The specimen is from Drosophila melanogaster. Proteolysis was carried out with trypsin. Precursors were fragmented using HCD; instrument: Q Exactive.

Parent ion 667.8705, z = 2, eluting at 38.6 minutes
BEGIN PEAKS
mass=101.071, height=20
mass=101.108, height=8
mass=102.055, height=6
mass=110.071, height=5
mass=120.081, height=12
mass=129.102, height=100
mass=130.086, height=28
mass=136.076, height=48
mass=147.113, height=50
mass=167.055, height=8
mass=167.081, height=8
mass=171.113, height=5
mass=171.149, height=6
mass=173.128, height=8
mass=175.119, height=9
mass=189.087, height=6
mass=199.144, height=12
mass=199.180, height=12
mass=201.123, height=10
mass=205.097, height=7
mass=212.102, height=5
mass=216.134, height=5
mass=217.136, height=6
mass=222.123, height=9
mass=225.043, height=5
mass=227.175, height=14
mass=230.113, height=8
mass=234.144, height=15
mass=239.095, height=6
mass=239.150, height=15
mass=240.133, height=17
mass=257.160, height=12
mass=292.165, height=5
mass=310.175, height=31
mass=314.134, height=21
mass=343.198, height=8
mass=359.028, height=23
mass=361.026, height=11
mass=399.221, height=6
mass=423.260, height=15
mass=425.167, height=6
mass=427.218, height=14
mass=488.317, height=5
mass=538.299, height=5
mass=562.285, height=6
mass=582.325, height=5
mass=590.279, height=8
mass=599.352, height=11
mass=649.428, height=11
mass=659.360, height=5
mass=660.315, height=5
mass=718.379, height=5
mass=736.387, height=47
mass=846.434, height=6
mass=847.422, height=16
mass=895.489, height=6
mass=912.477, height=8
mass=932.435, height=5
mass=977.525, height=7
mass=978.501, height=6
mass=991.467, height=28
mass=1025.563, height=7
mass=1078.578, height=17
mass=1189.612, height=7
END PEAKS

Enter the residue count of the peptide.
11 residues.

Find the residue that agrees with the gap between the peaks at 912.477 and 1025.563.
The separation is 113.086, consistent with leucine or isoleucine (L/I) at residue mass 113.084.

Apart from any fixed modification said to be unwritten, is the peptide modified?
No reportable modification.

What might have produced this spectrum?
KQTLQPTDLYK - almost certain, 99%

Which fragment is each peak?
147.113 y1; 310.175 y2; 423.260 y3; 736.387 y6; 977.525 y8; 1078.578 y9; 257.160 b2; 599.352 b5; 912.477 b8; 1025.563 b9; 129.102 y1-H2O; 130.086 y1-NH3; 292.165 y2-H2O; 718.379 y6-H2O; 846.434 y7-H2O; 847.422 y7-NH3; 1189.612 y10-NH3; 239.150 b2-H2O; 240.133 b2-NH3; 582.325 b5-NH3; 101.108 a1; 659.360 parent-NH3++; 212.102 internal-QT-H2O; 230.113 internal-QT; 314.134 internal-PTD; 343.198 internal-QTL; 427.218 internal-PTDL; 590.279 internal-PTDLY; 101.071 Q immonium; 136.076 Y immonium

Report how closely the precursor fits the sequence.
Calc. m/z 667.8694, error +1.7 ppm.